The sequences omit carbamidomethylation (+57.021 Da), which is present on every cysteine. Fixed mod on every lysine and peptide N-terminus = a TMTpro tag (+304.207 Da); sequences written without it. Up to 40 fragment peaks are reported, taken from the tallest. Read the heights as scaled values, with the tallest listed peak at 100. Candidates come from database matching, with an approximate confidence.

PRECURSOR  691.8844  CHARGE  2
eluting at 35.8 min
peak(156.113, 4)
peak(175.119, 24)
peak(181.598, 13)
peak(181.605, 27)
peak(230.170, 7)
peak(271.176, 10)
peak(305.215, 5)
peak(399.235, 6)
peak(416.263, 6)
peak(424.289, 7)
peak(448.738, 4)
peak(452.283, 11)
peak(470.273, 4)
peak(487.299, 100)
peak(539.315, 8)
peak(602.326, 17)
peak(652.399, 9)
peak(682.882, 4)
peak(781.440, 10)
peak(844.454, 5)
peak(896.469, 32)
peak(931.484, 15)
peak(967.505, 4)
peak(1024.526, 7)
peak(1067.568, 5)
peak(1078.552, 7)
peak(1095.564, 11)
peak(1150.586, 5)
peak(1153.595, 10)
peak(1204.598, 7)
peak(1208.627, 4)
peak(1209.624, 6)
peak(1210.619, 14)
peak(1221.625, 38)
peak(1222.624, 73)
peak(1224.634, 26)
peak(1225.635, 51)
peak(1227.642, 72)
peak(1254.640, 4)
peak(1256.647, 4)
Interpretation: FSLEDAGALR
Match probability: 0.99
Monoisotopic mass: 1381.7526 Da | Error: +1.2 ppm | Share of listed intensity explained: 44% | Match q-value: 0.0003 | Protein match: V-set and immunoglobulin domain-containing protein 10 (Vsig10, D3YX43) | Location: 101-110 | Order not fixed by the main ion series: none
Annotated peaks: 175.119 y1, 416.263 y4, 487.299 y5, 602.326 y6, 844.454 y8, 931.484 y9, 452.283 b1, 539.315 b2, 652.399 b3, 781.440 b4, 896.469 b5, 967.505 b6, 1024.526 b7, 1095.564 b8, 271.176 y2-NH3, 399.235 y4-NH3, 470.273 y5-NH3, 424.289 a1, 1067.568 a8, 682.882 precursor-H2O²⁺, 305.215 intact tag

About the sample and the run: Organism(s): Mus musculus. Reduction, alkylation, SP3 cleanup, trypsin/Lys-C digestion, TMTpro-16plex labelling, pooling, basic pH reverse-phase fractionation (24 fractions, 12 analysed), stage-tip desalting, LC-MS/MS on Orbitrap Eclipse. Experimental condition: multiplex: pooled TMTpro-16plex channels of mixed experimental conditions. Digestion was done with trypsin. The measurements used Orbitrap Eclipse as the mass spectrometer and HCD for fragmentation.